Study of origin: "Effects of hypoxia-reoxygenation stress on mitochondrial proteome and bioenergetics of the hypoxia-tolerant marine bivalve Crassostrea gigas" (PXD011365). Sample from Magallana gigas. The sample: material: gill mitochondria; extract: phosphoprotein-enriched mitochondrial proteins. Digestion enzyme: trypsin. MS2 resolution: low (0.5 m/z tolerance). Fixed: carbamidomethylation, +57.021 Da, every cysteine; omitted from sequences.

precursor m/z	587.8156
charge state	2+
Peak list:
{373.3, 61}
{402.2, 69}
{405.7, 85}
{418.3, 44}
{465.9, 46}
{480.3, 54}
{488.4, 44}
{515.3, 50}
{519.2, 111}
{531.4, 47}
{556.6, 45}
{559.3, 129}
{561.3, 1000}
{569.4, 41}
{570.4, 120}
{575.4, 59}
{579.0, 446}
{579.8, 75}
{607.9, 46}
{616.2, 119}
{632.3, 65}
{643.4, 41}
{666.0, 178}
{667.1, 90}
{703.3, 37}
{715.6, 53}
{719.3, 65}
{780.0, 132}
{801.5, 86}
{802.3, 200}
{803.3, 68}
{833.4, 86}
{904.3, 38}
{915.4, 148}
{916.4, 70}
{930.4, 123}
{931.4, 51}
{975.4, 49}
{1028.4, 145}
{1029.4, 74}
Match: LMEGTQILNR, probability 95%
Modifications: none
Molecular formula: C49H87N15O16S
Matched intensity: 22%
Bond coverage: 5 of 9
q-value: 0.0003
Neutral mass: 1173.617 Da
Stretches of unproven order: G4-Q6, L8-R10
Matched peaks:
  402.2 y3
  515.3 y4
  801.5 y7
  930.4 y8
  465.9 y8^2
  531.4 y9^2
  632.3 a6
  579.0 parent-H2O^2
  931.4 y8 M+1